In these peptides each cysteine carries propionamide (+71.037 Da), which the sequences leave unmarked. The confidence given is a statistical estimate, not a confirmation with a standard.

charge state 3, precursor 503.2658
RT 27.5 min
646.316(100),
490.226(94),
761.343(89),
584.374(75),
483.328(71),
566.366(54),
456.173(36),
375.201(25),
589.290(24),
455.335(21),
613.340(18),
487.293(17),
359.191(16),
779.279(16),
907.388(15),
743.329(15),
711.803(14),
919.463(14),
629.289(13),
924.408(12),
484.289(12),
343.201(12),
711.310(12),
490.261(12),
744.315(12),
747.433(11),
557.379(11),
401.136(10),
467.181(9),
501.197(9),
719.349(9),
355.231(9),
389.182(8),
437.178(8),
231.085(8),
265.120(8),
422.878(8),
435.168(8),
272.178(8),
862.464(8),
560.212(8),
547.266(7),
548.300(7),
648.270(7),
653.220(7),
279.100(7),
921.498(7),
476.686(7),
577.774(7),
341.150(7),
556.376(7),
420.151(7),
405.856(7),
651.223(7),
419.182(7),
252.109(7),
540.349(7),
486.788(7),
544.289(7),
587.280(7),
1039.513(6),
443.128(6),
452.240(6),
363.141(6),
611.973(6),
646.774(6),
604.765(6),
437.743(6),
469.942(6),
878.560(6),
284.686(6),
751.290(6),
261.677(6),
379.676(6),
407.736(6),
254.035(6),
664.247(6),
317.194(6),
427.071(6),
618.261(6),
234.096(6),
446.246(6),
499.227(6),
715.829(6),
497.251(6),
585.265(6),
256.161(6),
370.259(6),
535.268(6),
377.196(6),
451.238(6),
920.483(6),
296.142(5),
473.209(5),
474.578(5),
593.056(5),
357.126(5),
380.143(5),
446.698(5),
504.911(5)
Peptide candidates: {"KLAAVTYN[Deamidated]GVDNNK": "confident"}
Calculated mass: 1506.7678 Da
Precursor error: +5.1 ppm
Matched intensity: 52%
Bonds covered: 7 of 13
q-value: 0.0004
Protein match: Septin-7 (SEPTIN7, Q16181)
Organism: Homo sapiens
Interpreted peaks:
| m/z | ion |
|---|---|
| 375.201 | y3+ |
| 490.226 | y4+ |
| 589.290 | y5+ |
| 646.316 | y6+ |
| 761.343 | y7+ |
| 924.408 | y8+ |
| 483.328 | b5+ |
| 584.374 | b6+ |
| 747.433 | b7+ |
| 862.464 | b8+ |
| 629.289 | y6-NH3+ |
| 743.329 | y7-H2O+ |
| 744.315 | y7-NH3+ |
| 907.388 | y8-NH3+ |
| 566.366 | b6-H2O+ |
| 451.238 | b9-H2O++ |
| 455.335 | a5+ |
| 497.251 | precursor-H2O+++ |
| 265.120 | internal TY |
| 343.201 | internal AAVT |
| 355.231 | internal LAAV |
| 380.143 | internal TYN[Deamidated] |

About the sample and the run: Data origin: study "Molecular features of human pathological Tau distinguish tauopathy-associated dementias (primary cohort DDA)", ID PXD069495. Biological source: Homo sapiens. Sample details: material: cerebral cortex; clinical group: chronic traumatic encephalopathy; extract: sarkosyl-insoluble fraction. Enzyme: trypsin. The mass spectrometer used for acquisition was timsTOF Pro.